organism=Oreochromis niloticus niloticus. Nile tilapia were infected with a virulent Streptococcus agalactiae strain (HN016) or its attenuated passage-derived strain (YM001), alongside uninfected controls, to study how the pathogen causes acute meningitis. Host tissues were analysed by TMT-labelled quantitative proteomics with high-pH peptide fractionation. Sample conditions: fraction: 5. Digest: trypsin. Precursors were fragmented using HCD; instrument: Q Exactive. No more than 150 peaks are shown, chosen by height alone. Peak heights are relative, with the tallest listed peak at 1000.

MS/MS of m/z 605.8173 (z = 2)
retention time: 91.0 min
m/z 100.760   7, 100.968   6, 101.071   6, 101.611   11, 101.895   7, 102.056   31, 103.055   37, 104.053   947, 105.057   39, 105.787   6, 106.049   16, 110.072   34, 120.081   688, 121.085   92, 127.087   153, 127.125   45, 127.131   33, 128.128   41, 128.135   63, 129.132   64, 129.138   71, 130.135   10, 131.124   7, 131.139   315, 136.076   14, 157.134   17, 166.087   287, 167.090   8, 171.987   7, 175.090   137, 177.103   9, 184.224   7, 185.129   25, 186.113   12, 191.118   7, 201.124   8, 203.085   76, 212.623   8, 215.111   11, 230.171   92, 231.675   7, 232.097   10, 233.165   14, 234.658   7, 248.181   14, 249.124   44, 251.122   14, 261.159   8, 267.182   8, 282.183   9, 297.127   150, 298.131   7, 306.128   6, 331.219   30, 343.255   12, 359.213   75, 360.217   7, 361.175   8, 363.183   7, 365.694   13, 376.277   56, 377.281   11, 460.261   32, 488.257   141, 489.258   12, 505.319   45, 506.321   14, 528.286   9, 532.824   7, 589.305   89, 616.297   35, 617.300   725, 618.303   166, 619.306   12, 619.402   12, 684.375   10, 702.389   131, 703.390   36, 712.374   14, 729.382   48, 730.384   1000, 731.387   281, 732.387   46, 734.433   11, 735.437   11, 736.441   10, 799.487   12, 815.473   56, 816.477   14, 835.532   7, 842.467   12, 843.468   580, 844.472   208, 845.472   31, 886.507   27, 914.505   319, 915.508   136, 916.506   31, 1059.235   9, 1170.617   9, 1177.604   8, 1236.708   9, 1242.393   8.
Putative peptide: [TMT6plex]-EEEILAMF
Confidence: very high
Other contenders: none found
Mods: a TMT 6/10/11-plex tag on the N-terminus; Chemical formula: C52[13C]4H88N9[15N]O17S; Monoisotopic mass: 1209.6154 Da; Backbone bonds with an ion: 7 of 7; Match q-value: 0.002; Precursor neutral mass: 1209.620 Da; Termini: one end was not made by the enzyme; Order not fixed by the main ion series: none
Ions assigned:
102.056  Imm-E
104.053  Imm-M
105.057  Imm-M M+1
120.081  Imm-F
121.085  Imm-F M+1
127.125  reporter
127.131  reporter
128.128  reporter
128.135  reporter
129.132  reporter
129.138  reporter
130.135  reporter
131.139  reporter
157.134  internal LA-CO
166.087  y1
167.090  y1 M+1
175.090  internal AM-CO
185.129  internal LA
203.085  internal AM
230.171  cleaved tag
297.127  y2
298.131  y2 M+1
331.219  a1
359.213  b1
360.217  b1 M+1
460.261  a2
488.257  b2
489.258  b2 M+1
589.305  a3
617.300  b3
618.303  b3 M+1
619.306  b3 M+2
702.389  a4
703.390  a4 M+1
712.374  b4-H2O
730.384  b4
731.387  b4 M+1
732.387  b4 M+2
815.473  a5
816.477  a5 M+1
843.468  b5
844.472  b5 M+1
845.472  b5 M+2
886.507  a6
914.505  b6
915.508  b6 M+1
916.506  b6 M+2